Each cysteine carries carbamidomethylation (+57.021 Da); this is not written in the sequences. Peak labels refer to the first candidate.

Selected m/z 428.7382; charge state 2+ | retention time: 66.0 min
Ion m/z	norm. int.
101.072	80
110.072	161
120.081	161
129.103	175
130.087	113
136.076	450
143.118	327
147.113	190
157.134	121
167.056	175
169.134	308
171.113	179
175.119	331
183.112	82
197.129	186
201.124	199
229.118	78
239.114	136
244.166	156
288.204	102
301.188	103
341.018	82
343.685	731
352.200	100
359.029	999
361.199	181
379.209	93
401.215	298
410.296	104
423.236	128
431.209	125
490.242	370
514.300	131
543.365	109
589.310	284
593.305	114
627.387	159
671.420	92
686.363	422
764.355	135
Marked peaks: y1 at 175.119 | y2 at 361.199 | y3 at 490.242 | y4 at 589.310 | y5 at 686.363 | y5^2+ at 343.685 | b2 at 171.113 | a2 at 143.118
Peptide: VAPVEWR
Est. probability: 0.99
Modifications: none | Explained intensity: 33% | Bond coverage: 5 of 6 | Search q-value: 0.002 | Protein match: Obscurin (OBSCN, Q5VST9) | Species: Homo sapiens

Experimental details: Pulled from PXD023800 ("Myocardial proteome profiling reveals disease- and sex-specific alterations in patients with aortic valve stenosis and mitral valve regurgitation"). organism=Homo sapiens. Experimental condition: run type: pooled QC; method: Q Exactive HF-X, label-free data-dependent acquisition, unfractionated. enzyme=trypsin. Fragmentation was carried out by HCD.